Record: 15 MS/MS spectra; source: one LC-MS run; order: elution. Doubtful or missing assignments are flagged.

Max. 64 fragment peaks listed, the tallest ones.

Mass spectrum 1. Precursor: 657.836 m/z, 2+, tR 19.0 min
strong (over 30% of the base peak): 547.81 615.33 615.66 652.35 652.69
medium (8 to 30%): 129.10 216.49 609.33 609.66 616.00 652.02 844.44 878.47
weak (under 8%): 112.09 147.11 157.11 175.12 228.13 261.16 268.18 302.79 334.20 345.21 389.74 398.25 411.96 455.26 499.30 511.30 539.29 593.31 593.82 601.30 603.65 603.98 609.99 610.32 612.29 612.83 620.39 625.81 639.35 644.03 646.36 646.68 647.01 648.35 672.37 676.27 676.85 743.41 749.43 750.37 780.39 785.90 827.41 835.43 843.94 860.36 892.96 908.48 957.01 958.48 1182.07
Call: LNESQAPKADNK
Confidence: 90%
Assigned peaks: 129.10 y1-18; 261.16 y2; 228.13 b2; 147.11 y1; 672.37 y6; 958.48 y9; 743.41 y7; 601.30 y11^2

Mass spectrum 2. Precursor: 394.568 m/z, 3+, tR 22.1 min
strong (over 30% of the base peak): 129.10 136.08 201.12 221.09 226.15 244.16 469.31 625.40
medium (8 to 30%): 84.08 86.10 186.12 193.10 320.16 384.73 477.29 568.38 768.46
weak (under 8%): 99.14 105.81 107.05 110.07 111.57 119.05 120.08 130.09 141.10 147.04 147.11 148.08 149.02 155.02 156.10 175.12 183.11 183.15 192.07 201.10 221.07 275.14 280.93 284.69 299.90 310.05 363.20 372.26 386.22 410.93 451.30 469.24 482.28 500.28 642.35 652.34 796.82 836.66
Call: KGDLLGPGLSPK
Confidence: 65%
Also possible: DIGKPIEKGPK (15%); another sequence or form (20%)
More than one peptide fits the precursor and some of the fragments.
Assigned peaks under the best match: 244.16 y2; 129.10 y1-18; 226.15 y2-18; 768.46 y8; 384.73 y8^2; 84.08 imm K-17; 86.10 imm L/I; 186.12 b2; 147.11 y1; 130.09 y1-17
Further peaks fit a co-eluting peptide: YGVPKPK, charge 2, m/z 394.74; its peaks: 221.09 b2; 320.16 b3; 372.26 y3; 469.31 y4; 568.38 y5; 625.40 y6

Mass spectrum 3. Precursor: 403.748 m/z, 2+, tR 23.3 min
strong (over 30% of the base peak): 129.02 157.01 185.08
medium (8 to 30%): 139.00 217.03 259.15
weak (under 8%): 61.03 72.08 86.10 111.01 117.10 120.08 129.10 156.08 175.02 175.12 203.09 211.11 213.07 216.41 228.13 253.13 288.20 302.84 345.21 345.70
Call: LNPPPLR
Confidence: 90%
Assigned peaks: 86.10 imm L/I; 228.13 b2; 211.11 b2-17; 288.20 y2; 175.12 y1

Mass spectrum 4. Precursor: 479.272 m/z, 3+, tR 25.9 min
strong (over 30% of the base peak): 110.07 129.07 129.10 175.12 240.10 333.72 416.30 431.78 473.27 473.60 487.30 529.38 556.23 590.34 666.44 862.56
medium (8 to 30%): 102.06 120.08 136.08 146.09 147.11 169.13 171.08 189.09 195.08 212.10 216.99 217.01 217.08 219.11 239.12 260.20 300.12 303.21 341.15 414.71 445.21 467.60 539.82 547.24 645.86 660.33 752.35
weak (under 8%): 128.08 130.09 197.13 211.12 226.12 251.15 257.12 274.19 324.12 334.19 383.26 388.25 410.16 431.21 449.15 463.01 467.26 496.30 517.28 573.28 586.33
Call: QQTSEPVHILKR
Confidence: 99%
Assigned peaks: 431.78 y7^2; 529.38 y4; 110.07 imm H; 666.44 y5; 333.72 y5^2; 473.60 p-18^3+i; 175.12 y1; 240.10 b2-17; 473.27 p-18^3; 487.30 y8-18^2; 416.30 y3; 862.56 y7; 556.23 b5-18; 590.34 y10^2; 539.82 y9^2; 752.35 b7-18; 169.13 internal PV-28; 217.08 internal SE; 189.09 internal TS; 239.12 b2-18; 445.21 b8-18^2; 645.86 y11-17^2; 303.21 y2; 171.08 internal TS-18; 102.06 imm E; 341.15 b3-17; 197.13 internal PV; 496.30 y8^2; 251.15 internal HI; 257.12 b2; 383.26 y6^2; 334.19 internal PVH

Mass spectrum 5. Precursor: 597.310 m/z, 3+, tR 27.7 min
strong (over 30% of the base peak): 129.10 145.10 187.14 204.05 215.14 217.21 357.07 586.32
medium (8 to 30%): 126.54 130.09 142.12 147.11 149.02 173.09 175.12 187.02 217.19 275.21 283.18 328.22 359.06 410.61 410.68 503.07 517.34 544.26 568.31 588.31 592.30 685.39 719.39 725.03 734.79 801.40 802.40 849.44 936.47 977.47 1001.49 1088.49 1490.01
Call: KEAAVSVQEESDLEKK
Confidence: 90%
Assigned peaks: 129.10 y1-18; 586.32 b6; 977.47 y8; 147.11 y1; 685.39 b7; 517.34 y4; 275.21 y2; 130.09 y1-17; 1088.49 y9-17; 544.26 y9-18^2; 568.31 b6-18; 719.39 y6

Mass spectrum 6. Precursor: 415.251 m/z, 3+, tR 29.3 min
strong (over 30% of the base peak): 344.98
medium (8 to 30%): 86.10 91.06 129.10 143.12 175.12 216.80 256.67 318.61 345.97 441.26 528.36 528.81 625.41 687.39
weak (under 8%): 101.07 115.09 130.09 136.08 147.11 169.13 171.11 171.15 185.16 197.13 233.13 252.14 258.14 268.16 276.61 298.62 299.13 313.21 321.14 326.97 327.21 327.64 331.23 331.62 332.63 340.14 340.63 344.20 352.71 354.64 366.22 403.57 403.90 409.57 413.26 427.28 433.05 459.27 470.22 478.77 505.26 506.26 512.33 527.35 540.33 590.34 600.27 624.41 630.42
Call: GIRNVPYRIR
Confidence: 99%
Assigned peaks: 528.81 y8-17^2; 143.12 a2; 687.39 y5-17; 175.12 y1; 441.26 b4; 86.10 imm L/I; 478.77 b8^2; 540.33 b5; 590.34 y4-17; 459.27 y7^2; 344.20 y5-17^2; 512.33 a5; 409.57 p-17^3; 427.28 y3-17; 413.26 a4; 171.11 b2; 136.08 imm Y; 327.21 b3; 352.71 y5^2

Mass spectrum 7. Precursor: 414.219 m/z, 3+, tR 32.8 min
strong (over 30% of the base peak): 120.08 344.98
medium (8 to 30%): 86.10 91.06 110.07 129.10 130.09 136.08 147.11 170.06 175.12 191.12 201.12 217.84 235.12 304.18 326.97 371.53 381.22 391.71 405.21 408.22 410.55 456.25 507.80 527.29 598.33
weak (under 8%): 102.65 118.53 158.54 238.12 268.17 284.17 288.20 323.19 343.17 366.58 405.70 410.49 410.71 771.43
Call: DRALAAFDPHK
Confidence: 99%
Assigned peaks: 120.08 imm F; 129.10 y1-18; 86.10 imm L/I; 147.11 y1; 381.22 y3; 527.29 b5; 110.07 imm H; 456.25 b4; 598.33 b6; 408.22 p-18^3; 130.09 y1-17; 191.12 y3^2; 284.17 y2; 343.17 b3

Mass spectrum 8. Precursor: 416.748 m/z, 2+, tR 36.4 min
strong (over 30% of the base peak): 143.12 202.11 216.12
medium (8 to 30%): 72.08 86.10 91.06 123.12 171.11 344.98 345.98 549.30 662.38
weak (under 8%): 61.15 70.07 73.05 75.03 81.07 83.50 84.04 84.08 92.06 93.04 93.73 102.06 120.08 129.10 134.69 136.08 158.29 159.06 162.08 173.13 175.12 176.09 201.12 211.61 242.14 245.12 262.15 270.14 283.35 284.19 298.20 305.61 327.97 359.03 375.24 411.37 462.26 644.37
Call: AVLSSLSR
Confidence: 99%
Assigned peaks: 143.12 a2; 171.11 b2; 86.10 imm L/I; 549.30 y5; 72.08 imm V; 662.38 y6; 462.26 y4; 175.12 y1; 201.12 internal LS; 173.13 internal LS-28; 245.12 y2-17; 375.24 y3; 644.37 y6-18; 262.15 y2

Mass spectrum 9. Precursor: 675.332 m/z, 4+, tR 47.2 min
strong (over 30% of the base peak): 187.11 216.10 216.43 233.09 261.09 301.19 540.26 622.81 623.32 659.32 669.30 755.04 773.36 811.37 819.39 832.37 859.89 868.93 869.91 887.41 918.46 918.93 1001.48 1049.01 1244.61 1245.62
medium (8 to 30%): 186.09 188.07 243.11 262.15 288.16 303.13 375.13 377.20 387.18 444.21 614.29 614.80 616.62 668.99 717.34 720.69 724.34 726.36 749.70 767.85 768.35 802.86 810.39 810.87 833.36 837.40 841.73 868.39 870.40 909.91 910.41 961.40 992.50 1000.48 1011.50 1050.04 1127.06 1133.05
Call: MENAGVNFVVSGREQAQIHNTDGPK
Confidence: 90%
Assigned peaks: 868.93 y16^2; 918.46 y17^2; 1049.01 y19^2; 301.19 y3; 261.09 b2; 233.09 a2; 819.39 y15^2; 768.35 y7; 810.87 y15-17^2; 1127.06 y21^2; 1133.05 b21-18^2; 375.13 b3; 810.39 y15-18^2; 614.29 y6-17
Further peaks fit a co-eluting peptide: SVTNSSSDPFLNGGPYHSR, charge 3, m/z 674.65; its peaks: 187.11 b2; 262.15 y2; 659.32 y5; 773.36 y7; 887.41 y8; 1000.48 y9; 1244.61 y11

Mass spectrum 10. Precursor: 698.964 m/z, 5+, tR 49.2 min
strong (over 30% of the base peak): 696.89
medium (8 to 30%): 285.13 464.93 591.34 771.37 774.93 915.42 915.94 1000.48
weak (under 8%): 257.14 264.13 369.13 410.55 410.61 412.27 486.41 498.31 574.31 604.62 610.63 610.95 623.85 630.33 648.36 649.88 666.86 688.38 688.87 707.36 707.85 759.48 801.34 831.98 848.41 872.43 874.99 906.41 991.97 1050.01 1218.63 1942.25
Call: HFSVNTDYPRPVQSNSLGVPNGETAPPLKGRR
Confidence: 90%
Assigned peaks: 696.89 y13^2; 774.93 y15^2; 464.93 y13^3; 1000.48 b18^2; 771.37 b13^2; 591.34 y11^2; 285.13 b2; 915.42 b16^2; 906.41 b16-18^2; 801.34 b7; 648.36 y12^2; 991.97 b18-17^2; 498.31 y9^2; 1050.01 b19^2; 257.14 a2; 688.38 y13-17^2; 874.99 y17^2; 610.63 b16^3; 412.27 y7^2

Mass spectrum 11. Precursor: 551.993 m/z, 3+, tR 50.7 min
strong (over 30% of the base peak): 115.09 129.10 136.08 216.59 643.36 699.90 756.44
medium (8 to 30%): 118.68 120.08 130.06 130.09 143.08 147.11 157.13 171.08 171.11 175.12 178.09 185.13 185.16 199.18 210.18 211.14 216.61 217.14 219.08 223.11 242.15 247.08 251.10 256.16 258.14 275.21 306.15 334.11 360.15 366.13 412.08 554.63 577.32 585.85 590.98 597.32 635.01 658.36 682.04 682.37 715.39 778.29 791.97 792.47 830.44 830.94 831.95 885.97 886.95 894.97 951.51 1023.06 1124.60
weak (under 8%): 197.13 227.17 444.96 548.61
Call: AALLDQIREGAQLKK
Confidence: 99%
Assigned peaks: 699.90 y12^2; 129.10 y1-18; 756.44 y13^2; 643.36 y11^2; 115.09 a2; 143.08 b2; 147.11 y1; 256.16 b3; 792.47 y14^2+i; 585.85 y10^2; 791.97 y14^2; 130.09 y1-17; 275.21 y2

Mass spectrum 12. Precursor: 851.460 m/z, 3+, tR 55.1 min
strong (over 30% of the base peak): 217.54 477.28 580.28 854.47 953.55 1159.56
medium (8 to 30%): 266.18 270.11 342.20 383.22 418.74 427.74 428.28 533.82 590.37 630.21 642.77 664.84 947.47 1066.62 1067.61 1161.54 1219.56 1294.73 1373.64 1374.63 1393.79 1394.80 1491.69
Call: RLVGQGATAVLLDVPDSEGEAQAKK
Confidence: 90%
Assigned peaks: 1159.56 y11; 953.55 b10; 580.28 y11^2; 854.47 b9; 477.28 b10^2; 1066.62 b11; 1294.73 b13; 418.74 b9-18^2; 1373.64 y13; 1394.80 b14+i; 947.47 y9; 1393.79 b14; 383.22 b8-18^2; 533.82 b11^2; 342.20 internal LLD; 590.37 b12^2; 427.74 b9^2

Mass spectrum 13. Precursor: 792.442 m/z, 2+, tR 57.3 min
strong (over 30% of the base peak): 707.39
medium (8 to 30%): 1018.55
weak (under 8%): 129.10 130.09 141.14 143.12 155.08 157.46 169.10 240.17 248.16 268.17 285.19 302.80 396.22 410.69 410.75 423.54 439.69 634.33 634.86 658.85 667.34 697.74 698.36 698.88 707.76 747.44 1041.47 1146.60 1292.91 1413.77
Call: GIPGLQGVDTRELTK
Confidence: 90%
Assigned peaks: 707.39 y13^2; 1018.55 y9; 268.17 b3; 1146.60 y10; 747.44 y6; 396.22 internal PGLQ; 698.88 y13-17^2; 143.12 a2; 248.16 y2; 155.08 internal PG; 129.10 y1-18; 1413.77 y13; 658.85 y12^2; 240.17 a3; 130.09 y1-17

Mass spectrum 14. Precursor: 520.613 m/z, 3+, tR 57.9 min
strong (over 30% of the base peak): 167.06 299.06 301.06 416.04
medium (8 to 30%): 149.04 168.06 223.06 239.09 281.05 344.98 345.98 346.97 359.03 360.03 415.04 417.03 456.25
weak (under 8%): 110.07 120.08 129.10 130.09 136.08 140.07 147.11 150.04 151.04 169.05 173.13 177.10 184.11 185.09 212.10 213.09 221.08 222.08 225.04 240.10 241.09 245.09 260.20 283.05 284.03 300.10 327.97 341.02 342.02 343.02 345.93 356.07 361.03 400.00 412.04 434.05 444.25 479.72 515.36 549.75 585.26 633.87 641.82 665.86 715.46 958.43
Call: QTPM(ox)YAHSIAALLK
Confidence: 90%
Assigned peaks: 129.10 y1-18; 147.11 y1; 110.07 imm H; 665.86 y12^2; 260.20 y2; 136.08 imm Y; 549.75 b10-18^2; 633.87 y12-64^2; 715.46 y7; 641.82 b12-18^2; 213.09 b2-17; 130.09 y1-17; 515.36 y5; 212.10 b2-18

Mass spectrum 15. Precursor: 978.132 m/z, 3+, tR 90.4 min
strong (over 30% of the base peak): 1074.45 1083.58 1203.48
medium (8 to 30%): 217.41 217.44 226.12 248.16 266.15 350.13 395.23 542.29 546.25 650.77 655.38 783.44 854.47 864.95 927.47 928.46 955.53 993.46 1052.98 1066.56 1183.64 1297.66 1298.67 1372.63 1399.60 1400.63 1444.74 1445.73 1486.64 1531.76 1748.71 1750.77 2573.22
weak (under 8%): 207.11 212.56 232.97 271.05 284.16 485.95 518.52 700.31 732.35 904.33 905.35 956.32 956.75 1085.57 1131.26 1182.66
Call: CNSGDRIGCGIEPVSFDVQTAQIFFTK
Confidence: 90%
Assigned peaks: 1083.58 y9; 955.53 y8; 546.25 internal PVSFD; 854.47 y7; 542.29 y4; 395.23 y3; 1531.76 y13; 1298.67 y11+i; 1297.66 y11; 248.16 y2; 1066.56 y9-17; 655.38 y5; 266.15 internal PVS-18; 350.13 internal SFD; 1445.73 y12+i; 1444.74 y12; 1750.77 b17; 783.44 y6; 284.16 internal PVS; 1182.66 y10

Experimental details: Taxonomy: Mus musculus. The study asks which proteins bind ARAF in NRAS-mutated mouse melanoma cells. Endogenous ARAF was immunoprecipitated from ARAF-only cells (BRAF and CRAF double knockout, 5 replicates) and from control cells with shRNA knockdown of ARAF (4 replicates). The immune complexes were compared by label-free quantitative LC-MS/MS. Conditions of this sample: strain: NRAS-mutated mouse melanoma cells; material: cultured melanoma cells; medium: HAM F-12 with 10% fetal bovine serum; extract: anti-ARAF immunoprecipitation, on-bead tryptic digest. Enzymatic digestion was performed using trypsin. Which instrument and fragmentation? Q Exactive HF-X and HCD.